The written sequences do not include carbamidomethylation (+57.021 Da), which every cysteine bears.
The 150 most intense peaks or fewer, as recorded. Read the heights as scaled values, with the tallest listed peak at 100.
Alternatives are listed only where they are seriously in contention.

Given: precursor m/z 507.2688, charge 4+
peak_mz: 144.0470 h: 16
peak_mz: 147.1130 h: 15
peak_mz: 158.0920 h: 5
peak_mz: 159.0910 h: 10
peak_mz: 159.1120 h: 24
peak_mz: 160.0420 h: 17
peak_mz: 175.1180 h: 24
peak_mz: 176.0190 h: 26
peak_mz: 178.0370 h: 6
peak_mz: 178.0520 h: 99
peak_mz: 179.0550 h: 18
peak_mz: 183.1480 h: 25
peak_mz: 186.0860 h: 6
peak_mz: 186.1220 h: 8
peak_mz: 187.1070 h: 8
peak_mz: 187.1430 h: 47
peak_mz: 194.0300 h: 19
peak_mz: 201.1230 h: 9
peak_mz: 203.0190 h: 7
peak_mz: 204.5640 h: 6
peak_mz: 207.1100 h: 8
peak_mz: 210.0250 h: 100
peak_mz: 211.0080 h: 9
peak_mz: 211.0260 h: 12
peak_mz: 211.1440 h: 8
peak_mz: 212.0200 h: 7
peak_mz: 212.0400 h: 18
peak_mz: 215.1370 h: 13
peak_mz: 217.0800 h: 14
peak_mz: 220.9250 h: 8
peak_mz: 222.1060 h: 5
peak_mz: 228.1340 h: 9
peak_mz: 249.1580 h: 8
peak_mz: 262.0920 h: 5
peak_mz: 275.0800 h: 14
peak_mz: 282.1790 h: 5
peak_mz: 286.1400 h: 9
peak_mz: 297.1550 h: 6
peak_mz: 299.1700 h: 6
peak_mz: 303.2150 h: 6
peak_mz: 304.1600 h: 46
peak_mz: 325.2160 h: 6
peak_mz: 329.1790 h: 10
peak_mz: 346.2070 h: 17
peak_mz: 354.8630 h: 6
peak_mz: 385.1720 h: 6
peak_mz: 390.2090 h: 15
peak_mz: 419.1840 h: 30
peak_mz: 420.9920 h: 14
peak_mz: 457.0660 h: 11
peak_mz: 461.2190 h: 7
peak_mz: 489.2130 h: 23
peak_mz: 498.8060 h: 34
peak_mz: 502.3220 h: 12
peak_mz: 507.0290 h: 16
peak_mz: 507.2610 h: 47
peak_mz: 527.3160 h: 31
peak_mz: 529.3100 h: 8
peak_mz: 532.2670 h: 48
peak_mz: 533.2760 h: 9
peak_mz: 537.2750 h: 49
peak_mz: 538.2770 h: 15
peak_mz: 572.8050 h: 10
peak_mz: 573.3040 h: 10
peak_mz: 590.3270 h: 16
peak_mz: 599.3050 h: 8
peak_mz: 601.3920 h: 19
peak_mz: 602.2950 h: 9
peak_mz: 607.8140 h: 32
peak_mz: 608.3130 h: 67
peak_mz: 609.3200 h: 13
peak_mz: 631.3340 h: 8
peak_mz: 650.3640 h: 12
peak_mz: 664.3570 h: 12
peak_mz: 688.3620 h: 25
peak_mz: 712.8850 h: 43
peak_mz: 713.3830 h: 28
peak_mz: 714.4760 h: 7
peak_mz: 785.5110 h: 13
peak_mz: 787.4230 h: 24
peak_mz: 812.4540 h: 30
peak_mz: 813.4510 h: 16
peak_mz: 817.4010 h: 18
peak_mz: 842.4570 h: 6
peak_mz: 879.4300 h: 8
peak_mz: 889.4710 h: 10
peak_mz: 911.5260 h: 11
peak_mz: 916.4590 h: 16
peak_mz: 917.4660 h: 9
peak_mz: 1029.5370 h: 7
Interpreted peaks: 187.14 is a2, 712.89 is y12^2, 607.81 is y10^2, 713.38 is y12^2 M+1, 787.42 is y6, 489.21 is b4, 916.46 is y7, 147.11 is y1, 215.14 is b2, 650.36 is y5, 664.36 is y11^2, 329.18 is b3, 602.30 is b5, 917.47 is y7 M+1, 599.31 is y10-17^2, 1029.54 is y8, 461.22 is a4
Putative peptide: TLNCLPIANIEHFRAEK
Confidence in the match: very strong, 99%
Calculated mass: 2025.0466 Da; Mass error: -0.2 ppm; Matched intensity: 19%; Bond coverage: 11 of 16; Observed mass: 2025.046 Da

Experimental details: Sample organism: Arabidopsis thaliana. Cleaved with trypsin.